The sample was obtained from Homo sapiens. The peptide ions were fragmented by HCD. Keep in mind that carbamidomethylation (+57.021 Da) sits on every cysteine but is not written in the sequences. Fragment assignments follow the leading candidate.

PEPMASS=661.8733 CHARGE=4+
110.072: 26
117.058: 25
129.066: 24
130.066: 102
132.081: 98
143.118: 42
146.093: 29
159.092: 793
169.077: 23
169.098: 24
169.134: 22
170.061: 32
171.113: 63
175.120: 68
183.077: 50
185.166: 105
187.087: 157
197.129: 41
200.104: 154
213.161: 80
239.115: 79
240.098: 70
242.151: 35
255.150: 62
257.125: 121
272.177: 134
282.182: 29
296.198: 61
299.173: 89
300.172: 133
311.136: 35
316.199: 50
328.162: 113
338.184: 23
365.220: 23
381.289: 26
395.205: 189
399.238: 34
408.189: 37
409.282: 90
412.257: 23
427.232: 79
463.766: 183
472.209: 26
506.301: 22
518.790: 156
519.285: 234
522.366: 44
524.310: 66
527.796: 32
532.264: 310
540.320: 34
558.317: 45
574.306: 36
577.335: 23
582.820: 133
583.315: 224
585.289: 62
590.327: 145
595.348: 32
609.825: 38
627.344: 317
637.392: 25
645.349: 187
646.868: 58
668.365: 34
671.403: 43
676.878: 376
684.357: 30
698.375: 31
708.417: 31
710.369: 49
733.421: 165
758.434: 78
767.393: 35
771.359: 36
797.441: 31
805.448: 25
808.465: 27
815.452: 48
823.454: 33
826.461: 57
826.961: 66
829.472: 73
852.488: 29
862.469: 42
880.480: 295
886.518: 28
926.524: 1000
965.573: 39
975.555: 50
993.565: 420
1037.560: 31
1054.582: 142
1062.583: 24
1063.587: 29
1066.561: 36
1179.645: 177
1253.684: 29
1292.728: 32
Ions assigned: 175.120 y1 +R, 338.184 y2 +Y, 395.205 y3 +G, 532.264 y4 +H, 645.349 y5 +I, 758.434 y6 +L, 829.472 y7 +A, 926.524 y8 +P, 463.766 y8²⁺, 1054.582 y9 +Q, 527.796 y9²⁺, 1253.684 y11 +AQ, 627.344 y11²⁺, 676.878 y12²⁺ +V, 733.421 y13²⁺ +L, 826.461 y14²⁺ +W, 409.282 b4, 522.366 b5 +I, 637.392 b6 +D, 823.454 b8 +AD, 880.480 b9 +G, 993.565 b10 +L, 1179.645 b11 +W, 1292.728 b12 +L, 1037.560 y9-NH3, 519.285 y9-NH3²⁺, 583.315 y10-NH3²⁺, 668.365 y12-NH3²⁺, 805.448 b8-H2O, 862.469 b9-H2O, 975.555 b10-H2O, 381.289 a4, 852.488 a9, 965.573 a10, 143.118 internal-GL-CO, 169.098 internal-PA, 169.134 internal-PV-CO, 171.113 internal-GL, 185.166 internal-VI-CO, 197.129 internal-PV, 200.104 internal-AQ, 213.161 internal-VI, 257.125 internal-QQ, 272.177 internal-LW-CO, 282.182 internal-PAL, 296.198 internal-PVV, 299.173 internal-VAQ, 300.172 internal-LW, 328.162 internal-AQQ, 399.238 internal-WLV, 412.257 internal-LVAQ, 427.232 internal-VAQQ, 524.310 internal-PVVID, 595.348 internal-PVVIDA, 110.072 imm(H), 159.092 imm(W), 826.961 y14²⁺ M+1
Assignment: IPVVIDADGLWLVAQQPALIHGYR
Confidence: very strong
Also possible: n/a
Elemental formula: C124H194N32O32 | Calculated monoisotopic mass: 2643.4537 Da | Precursor mass error: +3.9 ppm | Matched intensity: 77% | Organism: Homo sapiens | Order not fixed by the main ion series: I1-V4, A7-D8, A14-Q15